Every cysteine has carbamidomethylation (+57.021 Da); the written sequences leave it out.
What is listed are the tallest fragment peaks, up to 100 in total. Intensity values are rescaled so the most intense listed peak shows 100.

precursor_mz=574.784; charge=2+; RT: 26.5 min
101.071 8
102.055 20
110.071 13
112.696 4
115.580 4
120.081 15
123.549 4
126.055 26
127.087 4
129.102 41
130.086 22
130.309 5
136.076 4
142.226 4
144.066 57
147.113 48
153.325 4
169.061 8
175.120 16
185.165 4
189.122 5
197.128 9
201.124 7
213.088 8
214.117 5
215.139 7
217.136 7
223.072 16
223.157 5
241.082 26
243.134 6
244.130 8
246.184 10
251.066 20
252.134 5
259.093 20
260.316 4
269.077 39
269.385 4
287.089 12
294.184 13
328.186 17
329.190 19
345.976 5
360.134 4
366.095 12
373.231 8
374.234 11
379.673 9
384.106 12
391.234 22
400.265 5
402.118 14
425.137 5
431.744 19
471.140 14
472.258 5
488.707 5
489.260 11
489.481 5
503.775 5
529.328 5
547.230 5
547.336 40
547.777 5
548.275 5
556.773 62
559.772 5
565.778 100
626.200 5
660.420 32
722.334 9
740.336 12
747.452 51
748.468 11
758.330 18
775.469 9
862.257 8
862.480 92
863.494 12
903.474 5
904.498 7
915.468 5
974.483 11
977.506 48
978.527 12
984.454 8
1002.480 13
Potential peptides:
* (ac)-EDDSIRPFK - confident
Mods: acetylation on the N-terminus
Share of listed intensity explained: 59%
Matched peaks: 102.055 immonium E | 120.081 immonium F | 129.102 y1-H2O+ | 130.086 y1-NH3+ | 144.066 a1+ | 147.113 y1+ | 201.124 int. SI | 259.093 a2+ | 269.077 b2-H2O+ | 287.089 b2+ | 294.184 y2+ | 374.234 y6++ | 379.673 b6++ | 384.106 b3-H2O+ | 391.234 y3+ | 402.118 b3+ | 431.744 y7++ | 471.140 b4-H2O+ | 489.260 y8++ | 529.328 y4-H2O+ | 547.336 y4+ | 565.778 p-H2O++ | 660.420 y5+ | 747.452 y6+ | 758.330 b6+ | 862.480 y7+ | 977.506 y8+

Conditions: The sample material stems from Homo sapiens. Cleaved with trypsin. MS2 fragmentation method: HCD.